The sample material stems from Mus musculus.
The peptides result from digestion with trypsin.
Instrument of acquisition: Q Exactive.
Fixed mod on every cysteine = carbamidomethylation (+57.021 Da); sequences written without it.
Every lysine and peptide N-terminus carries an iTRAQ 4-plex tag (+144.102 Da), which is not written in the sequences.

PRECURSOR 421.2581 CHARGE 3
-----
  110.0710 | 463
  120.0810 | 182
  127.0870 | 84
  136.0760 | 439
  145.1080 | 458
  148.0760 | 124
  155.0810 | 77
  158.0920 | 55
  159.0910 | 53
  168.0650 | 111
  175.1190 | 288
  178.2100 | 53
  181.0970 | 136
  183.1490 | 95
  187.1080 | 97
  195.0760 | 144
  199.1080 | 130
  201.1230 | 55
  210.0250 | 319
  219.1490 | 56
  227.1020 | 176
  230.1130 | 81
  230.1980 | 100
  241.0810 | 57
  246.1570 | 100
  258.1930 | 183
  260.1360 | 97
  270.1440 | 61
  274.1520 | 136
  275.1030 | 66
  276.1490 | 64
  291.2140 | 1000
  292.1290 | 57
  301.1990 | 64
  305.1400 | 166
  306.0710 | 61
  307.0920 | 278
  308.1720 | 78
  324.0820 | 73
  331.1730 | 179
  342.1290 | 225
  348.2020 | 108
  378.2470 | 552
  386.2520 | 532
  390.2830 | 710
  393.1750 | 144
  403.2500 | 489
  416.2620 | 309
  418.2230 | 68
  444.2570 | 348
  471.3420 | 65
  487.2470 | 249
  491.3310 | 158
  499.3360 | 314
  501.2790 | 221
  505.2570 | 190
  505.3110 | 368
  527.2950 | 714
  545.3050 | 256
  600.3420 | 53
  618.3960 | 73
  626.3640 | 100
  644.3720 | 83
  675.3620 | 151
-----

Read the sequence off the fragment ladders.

With a charge of 3+, the precursor at m/z 421.2581 amounts to 1260.752 Da as a neutral molecule.

y series, read from the C-terminus, starting from water plus a proton (19.018):
y1 291.2140: +272.1962 = K(+144.10)
y2 390.2830: +99.0690 = V
y3 505.3110: +115.0280 = D
y4 618.3960: +113.0850 = L/I
The whole peptide (MH+) lies 643.36 above the last y ion, matching an open gap

b series, N-terminal residue first, counted from a proton (1.007):
b1 274.1520: +273.1447 = E with the terminal +144.10
b2 331.1730: +57.0210 = G
b3 444.2570: +113.0840 = L/I
b4 545.3050: +101.0480 = T
b5 644.3720: +99.0670 = V

EGITVIDVK matches; calculated mass 1260.753 Da. Telling L from I takes more than these masses.

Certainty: 0.99
Ion assignments: 291.2140: y1 +K, 390.2830: y2 +V, 505.3110: y3 +D, 618.3960: y4 +I, 274.1520: b1 +E, 331.1730: b2 +G, 444.2570: b3 +I, 545.3050: b4 +T, 644.3720: b5 +V, 527.2950: b4-H2O, 626.3640: b5-H2O, 246.1570: a1, 416.2620: a3, 145.1080: whole tag